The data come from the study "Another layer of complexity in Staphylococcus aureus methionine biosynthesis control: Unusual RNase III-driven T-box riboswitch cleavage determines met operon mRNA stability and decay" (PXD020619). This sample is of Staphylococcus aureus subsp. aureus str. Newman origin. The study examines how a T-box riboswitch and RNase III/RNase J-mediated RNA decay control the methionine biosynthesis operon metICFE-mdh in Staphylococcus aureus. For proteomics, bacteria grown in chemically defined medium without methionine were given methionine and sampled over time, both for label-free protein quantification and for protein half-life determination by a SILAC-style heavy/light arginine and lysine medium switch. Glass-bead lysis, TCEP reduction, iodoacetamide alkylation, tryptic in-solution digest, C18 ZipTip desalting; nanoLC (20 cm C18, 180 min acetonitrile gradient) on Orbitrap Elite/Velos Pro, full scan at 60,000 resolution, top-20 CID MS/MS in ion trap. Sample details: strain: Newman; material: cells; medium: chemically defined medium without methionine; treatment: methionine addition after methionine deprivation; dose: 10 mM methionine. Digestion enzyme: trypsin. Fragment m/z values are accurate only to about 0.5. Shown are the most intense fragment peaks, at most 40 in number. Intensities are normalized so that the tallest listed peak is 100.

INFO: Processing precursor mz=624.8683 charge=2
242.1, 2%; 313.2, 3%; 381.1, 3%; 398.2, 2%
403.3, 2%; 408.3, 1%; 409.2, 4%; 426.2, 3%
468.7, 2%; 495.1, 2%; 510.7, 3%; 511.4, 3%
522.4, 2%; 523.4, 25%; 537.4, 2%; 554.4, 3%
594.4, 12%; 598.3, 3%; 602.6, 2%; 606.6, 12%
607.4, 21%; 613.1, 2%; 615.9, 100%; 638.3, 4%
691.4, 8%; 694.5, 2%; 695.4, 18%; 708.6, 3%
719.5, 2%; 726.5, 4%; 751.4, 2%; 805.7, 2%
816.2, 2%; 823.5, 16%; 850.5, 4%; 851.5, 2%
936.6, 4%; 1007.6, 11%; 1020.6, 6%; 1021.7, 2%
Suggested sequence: QIALQTAPQIR(+10.01) (almost certain, 99%)
Modifications: a heavy SILAC label on R11
Precursor error: -0.4 ppm
Matched intensity: 68%
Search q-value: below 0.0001
Organism: Staphylococcus aureus
Precursor neutral mass: 1247.722 Da
Peak labels: 242.1 is b2; 313.2 is b3; 523.4 is y4; 537.4 is b5-NH3; 554.4 is b5; 594.4 is y5; 615.9 is precursor-H2O 2+; 638.3 is b6-NH3; 695.4 is y6; 708.6 is b7-H2O; 726.5 is b7; 823.5 is y7 or b8; 936.6 is y8; 1007.6 is y9